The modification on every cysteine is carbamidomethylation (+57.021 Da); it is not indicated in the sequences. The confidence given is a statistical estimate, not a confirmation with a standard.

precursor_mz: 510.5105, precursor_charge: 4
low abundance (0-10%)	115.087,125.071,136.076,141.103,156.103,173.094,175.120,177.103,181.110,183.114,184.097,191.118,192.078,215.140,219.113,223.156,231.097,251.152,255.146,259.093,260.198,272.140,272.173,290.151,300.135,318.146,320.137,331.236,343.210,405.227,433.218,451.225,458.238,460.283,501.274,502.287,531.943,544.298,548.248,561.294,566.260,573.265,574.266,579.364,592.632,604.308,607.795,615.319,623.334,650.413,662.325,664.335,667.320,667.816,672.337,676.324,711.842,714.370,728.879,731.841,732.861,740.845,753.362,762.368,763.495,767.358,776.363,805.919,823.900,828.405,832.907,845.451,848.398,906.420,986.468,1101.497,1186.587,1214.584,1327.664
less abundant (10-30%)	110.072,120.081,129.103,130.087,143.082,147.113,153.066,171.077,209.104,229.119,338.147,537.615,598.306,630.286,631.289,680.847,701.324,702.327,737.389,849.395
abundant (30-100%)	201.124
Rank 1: DLEAHIDSANKNRDEAIK (confidence 99%)
Theoretical neutral mass: 2038.0079 Da | Mass error: +2.4 ppm | Backbone bonds with an ion: 12 of 17 | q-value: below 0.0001 | Protein: Myosin-9 (MYH9, P35579) | Residues: 1621-1638 | Species: Homo sapiens | Observed mass: 2038.013 Da | Order taken from the database: D1-L2, S8-A9, N10-K11, N12-R13, D14-E15
Identified fragments: 110.072 Imm-H | 129.103 y1-H2O | 130.087 y1-NH3 | 147.113 y1 | 181.110 internal AH-CO | 201.124 a2 | 209.104 internal AH | 223.156 internal HI-CO | 229.119 b2 | 251.152 internal HI | 260.198 y2 | 320.137 internal EAH-H2O | 331.236 y3 | 338.147 internal EAH | 537.615 y14+++ | 544.298 y9++ | 548.248 b5-H2O | 561.294 y15+++ | 566.260 b5 | 604.308 y16+++ | 623.334 y11++ | 672.337 y12-NH3++ | 680.847 y12++ | 728.879 y13-NH3++ | 732.861 b13++ | 737.389 y13++ | 776.363 b7-H2O | 805.919 y14++ | 845.451 y7

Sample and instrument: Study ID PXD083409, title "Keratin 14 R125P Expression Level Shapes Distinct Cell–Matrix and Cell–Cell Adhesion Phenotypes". Organism: Homo sapiens. Experimental condition: material: integrin adhesion complexes from keratinocytes; time: 72 h culture; extract: DTBP-crosslinked integrin adhesion complex isolation, in-gel trypsin digestion. enzyme=trypsin. For these measurements the instrument was Q Exactive HF.